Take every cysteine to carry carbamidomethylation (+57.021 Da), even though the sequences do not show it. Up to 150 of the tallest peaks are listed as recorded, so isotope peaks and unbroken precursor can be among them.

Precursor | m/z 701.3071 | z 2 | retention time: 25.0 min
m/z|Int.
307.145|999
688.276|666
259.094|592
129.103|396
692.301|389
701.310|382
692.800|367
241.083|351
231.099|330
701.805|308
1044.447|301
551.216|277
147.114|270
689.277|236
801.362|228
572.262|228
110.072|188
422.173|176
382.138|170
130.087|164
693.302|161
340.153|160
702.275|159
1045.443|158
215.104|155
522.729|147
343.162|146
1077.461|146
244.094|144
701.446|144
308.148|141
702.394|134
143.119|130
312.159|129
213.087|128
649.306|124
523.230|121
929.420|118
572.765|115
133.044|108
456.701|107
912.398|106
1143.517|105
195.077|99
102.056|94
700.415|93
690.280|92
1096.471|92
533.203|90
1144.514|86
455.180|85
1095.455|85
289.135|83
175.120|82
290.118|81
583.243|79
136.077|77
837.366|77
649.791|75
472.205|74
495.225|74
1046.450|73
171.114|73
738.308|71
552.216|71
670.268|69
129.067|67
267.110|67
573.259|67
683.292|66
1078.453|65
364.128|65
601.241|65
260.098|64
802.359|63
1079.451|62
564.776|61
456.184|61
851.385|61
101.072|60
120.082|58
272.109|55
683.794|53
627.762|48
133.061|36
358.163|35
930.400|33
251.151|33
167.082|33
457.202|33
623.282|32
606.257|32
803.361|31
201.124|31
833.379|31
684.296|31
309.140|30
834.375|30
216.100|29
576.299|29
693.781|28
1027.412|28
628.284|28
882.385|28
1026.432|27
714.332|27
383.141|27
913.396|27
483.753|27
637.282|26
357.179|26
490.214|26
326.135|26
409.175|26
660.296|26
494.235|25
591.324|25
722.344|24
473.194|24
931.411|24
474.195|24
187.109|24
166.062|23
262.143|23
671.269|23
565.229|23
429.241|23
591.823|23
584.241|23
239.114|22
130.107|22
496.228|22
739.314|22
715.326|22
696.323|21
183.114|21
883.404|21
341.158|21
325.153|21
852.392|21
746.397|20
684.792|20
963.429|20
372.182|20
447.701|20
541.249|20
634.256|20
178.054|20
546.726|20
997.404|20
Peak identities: 147.11 [y1 +K]; 307.15 [y2 +C]; 422.17 [y3 +D]; 551.22 [y4 +E]; 688.28 [y5 +H]; 801.36 [y6 +I]; 929.42 [y7 +Q]; 1044.45 [y8 +N(deam)]; 522.73 [y8 2+]; 1143.52 [y9 +V]; 572.26 [y9 2+]; 259.09 [b2 +EE]; 358.16 [b3 +V]; 473.19 [b4 +N(deam)]; 714.33 [b6 +QI]; 129.10 [y1-H2O]; 130.09 [y1-NH3]; 289.14 [y2-H2O]; 290.12 [y2-NH3]; 533.20 [y4-H2O]; 670.27 [y5-H2O]; 912.40 [y7-NH3]; 456.70 [y7-NH3 2+]; 1026.43 [y8-H2O]; 1027.41 [y8-NH3]; 241.08 [b2-H2O]; 340.15 [b3-H2O]; 455.18 [b4-H2O]; 583.24 [b5-H2O]; 696.32 [b6-H2O]; 833.38 [b7-H2O]; 1077.46 [b9-H2O]; 102.06 [a1]; 231.10 [a2]; 692.30 [prec-H2O 2+]; 701.31 [prec 2+]; 187.11 [VN(deam)-CO internal]; 215.10 [VN(deam) internal]; 216.10 [N(deam)Q-CO internal]; 239.11 [HE-CO internal]; 244.09 [N(deam)Q internal]; 251.15 [IH internal]; 267.11 [HE internal]; 343.16 [VN(deam)Q internal]; 357.18 [N(deam)QI internal]; 364.13 [HED-H2O internal]; 382.14 [HED internal]; 472.21 [EVN(deam)Q internal]; 495.23 [IHED internal]; 101.07 [imm Q]; 110.07 [imm H]; 133.04 [imm C(cam)]; 130.11 [y1-H2O isotope]; 260.10 [b2 isotope]; 308.15 [y2 isotope]; 341.16 [b3-H2O isotope]; 383.14 [HED internal isotope]; 457.20 [y7-NH3 2+ isotope]; 496.23 [IHED internal isotope]; 523.23 [y8 2+ isotope]; 552.22 [y4 isotope]; 572.77 [y9 2+ isotope]; 584.24 [b5-H2O isotope]; 671.27 [y5-H2O isotope]; 689.28 [y5 isotope]; 690.28 [y5 2nd isotope]; 692.80 [prec-H2O 2+ isotope]; 693.30 [prec-H2O 2+ 2nd isotope]; 701.81 [prec 2+ isotope]; 802.36 [y6 isotope]; 803.36 [y6 2nd isotope]; 913.40 [y7-NH3 isotope]; 1045.44 [y8 isotope]; 1046.45 [y8 2nd isotope]; 1144.51 [y9 isotope]
Best candidate: EEVN(deam)QIHEDCK (confidence 85%) or EEVNQ(deam)IHEDCK (confidence 15%)
The doubt is over which residue is modified.
Monoisotopic mass: 1400.5878 Da
Precursor error: +8.4 ppm
Bond coverage: 9 of 10
Protein's organism: Homo sapiens
Observed mass: 1400.600 Da

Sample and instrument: Organism: Homo sapiens. Sample conditions: method: Q Exactive, LC-MS/MS. The proteins had been digested by trypsin. Fragmentation: HCD.